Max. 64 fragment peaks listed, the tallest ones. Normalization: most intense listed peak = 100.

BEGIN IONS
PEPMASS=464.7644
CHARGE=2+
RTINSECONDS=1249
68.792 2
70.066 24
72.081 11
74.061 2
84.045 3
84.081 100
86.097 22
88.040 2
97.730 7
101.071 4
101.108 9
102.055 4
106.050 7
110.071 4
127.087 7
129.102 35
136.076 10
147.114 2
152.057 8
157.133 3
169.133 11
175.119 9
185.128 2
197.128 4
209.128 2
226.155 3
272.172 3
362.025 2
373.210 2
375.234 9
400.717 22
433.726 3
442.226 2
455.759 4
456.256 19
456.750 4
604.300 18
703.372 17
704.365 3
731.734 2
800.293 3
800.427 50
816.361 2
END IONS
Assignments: 175.119 y1, 604.300 y5, 703.372 y6, 800.427 y7, 400.717 y7^2, 226.155 b2, 209.128 b2-17, 101.108 a1, 455.759 parent-18^2, 456.256 parent-17^2, 169.133 int. PV-28, 197.128 int. PV, 70.066 immonium P, 72.081 immonium V, 74.061 immonium T, 84.045 immonium E-18, 84.081 immonium K-17, 101.071 immonium Q, 102.055 immonium E
Peptide call: KPVTAQER (95%)
PTMs: none | Protein match: Mitogen-activated protein kinase 7 (MAPK7, Q13164) | Species: Homo sapiens | Observed mass: 927.514 Da | Order not fixed by the main ion series: T4-E7

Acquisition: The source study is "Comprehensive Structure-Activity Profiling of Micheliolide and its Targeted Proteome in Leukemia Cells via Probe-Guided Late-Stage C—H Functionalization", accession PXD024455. This one is from Homo sapiens. Conditions of this sample: strain: M9-ENL1; material: cell lysate; extract: neutravidin pull-down with biotinylated micheliolide probe. The sample was digested using trypsin. Fragment spectra were generated by HCD and measured on Q Exactive Plus.